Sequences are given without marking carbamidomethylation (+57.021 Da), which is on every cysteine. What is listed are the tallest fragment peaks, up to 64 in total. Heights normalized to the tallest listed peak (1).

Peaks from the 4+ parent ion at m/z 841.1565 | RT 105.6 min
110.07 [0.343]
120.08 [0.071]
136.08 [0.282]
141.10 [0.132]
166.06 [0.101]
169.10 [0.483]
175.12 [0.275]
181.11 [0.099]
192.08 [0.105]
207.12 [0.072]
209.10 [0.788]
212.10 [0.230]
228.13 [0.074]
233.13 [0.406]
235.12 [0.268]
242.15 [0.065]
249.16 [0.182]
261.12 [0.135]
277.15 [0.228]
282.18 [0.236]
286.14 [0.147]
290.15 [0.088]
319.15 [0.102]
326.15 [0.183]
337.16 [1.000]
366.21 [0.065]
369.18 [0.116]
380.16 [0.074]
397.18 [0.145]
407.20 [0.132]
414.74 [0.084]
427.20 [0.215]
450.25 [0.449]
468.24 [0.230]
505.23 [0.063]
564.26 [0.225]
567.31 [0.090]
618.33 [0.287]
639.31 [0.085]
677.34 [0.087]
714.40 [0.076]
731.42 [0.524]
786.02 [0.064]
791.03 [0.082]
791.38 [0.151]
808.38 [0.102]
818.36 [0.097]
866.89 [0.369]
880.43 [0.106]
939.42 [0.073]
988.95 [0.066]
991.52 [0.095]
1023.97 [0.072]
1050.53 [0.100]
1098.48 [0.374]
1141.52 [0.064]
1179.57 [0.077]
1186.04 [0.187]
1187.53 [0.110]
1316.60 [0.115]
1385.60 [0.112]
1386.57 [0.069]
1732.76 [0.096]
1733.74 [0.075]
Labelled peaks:
| m/z | ion |
|---|---|
| 175.12 | y1 +R |
| 290.15 | y2 +D |
| 427.20 | y3 +H |
| 564.26 | y4 +H |
| 677.34 | y5 +I |
| 808.38 | y6 +M |
| 939.42 | y7 +M |
| 1141.52 | y9 +TT |
| 1385.60 | y11 +DE |
| 818.36 | y13++ +HI |
| 1732.76 | y14 +P |
| 866.89 | y14++ |
| 1186.04 | y20++ |
| 791.03 | y20+++ |
| 209.10 | b2 +AH |
| 337.16 | b3 +Q |
| 450.25 | b4 +L |
| 618.33 | b6 +PA |
| 731.42 | b7 +L |
| 366.21 | b7++ |
| 414.74 | b8++ +P |
| 991.52 | b9 +Y |
| 319.15 | b3-H2O |
| 714.40 | b7-NH3 |
| 181.11 | a2 |
| 141.10 | PA-CO internal |
| 169.10 | PA internal |
| 207.12 | PH-CO internal |
| 212.10 | PN internal |
| 233.13 | PY-CO internal |
| 235.12 | PH internal |
| 242.15 | QL internal |
| 261.12 | PY internal |
| 282.18 | LPA internal |
| 326.15 | PNN internal |
| 397.18 | PNNA internal |
| 639.31 | PNNALE internal |
| 110.07 | imm H |
| 136.08 | imm Y |
Putative IDs:
1. AHQLPALPYPNNALEPHIDETTMMIHHDR, 0.99
Mods: none; Chemical formula: C147H225N43O44S2; Error: -4.8 ppm; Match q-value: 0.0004; Precursor neutral mass: 3360.597 Da; Residues the ladder does not order: A1-H2, P5-A6, P10-E15, H17-I18, D19-E20

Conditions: The digestion used trypsin. Spectra from Q Exactive, fragmentation method HCD.